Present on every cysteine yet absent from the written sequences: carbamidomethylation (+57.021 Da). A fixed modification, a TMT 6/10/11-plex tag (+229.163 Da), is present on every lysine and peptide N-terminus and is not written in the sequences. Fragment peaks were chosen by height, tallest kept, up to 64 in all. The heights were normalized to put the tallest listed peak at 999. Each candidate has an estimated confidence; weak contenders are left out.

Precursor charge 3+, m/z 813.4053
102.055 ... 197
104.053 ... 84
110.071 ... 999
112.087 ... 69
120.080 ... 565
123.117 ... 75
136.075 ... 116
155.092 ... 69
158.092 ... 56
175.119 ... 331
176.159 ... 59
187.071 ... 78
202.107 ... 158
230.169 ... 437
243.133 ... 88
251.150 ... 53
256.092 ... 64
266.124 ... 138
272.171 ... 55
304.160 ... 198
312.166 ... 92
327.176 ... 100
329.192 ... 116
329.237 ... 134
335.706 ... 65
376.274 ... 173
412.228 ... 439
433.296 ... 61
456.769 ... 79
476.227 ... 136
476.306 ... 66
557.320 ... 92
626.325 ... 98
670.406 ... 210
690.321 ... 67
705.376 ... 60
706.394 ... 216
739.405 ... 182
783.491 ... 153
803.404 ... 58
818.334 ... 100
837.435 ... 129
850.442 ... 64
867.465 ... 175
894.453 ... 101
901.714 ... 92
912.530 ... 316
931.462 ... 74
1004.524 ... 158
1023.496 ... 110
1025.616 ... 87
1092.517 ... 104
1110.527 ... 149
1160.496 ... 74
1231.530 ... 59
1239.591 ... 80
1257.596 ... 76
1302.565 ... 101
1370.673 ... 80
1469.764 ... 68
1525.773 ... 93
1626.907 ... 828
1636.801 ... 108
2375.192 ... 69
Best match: VFTEMGESFLHQIVDM(+15.99)PGR, 99%
Calculated mass: 2437.1973 Da; Precursor mass error: -1.3 ppm; Share of listed intensity explained: 57%; Cleavages seen: 15 of 18; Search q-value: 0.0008
What each peak is: 175.119 y1 | 329.192 y3 | 476.227 y4 | 690.321 y6 | 803.404 y7 | 931.462 y8 | 329.237 b1 | 476.306 b2 | 706.394 b4 | 837.435 b5 | 894.453 b6 | 1023.496 b7 | 1110.527 b8 | 1257.596 b9 | 1370.673 b10 | 158.092 y1-NH3 | 312.166 y3-NH3 | 412.228 y4-CH4SO | 626.325 y6-CH4SO | 739.405 y7-CH4SO | 867.465 y8-CH4SO | 1004.524 y9-CH4SO | 1092.517 b8-H2O | 1239.591 b9-H2O | 102.055 immonium E | 104.053 immonium M | 110.071 immonium H | 112.087 immonium R-NH3 | 120.080 immonium F | 230.169 intact tag

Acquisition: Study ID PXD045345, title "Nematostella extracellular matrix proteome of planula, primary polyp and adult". The material is from Nematostella vectensis. The enzyme used for digestion was trypsin. Tandem mass spectra were obtained on Q Exactive.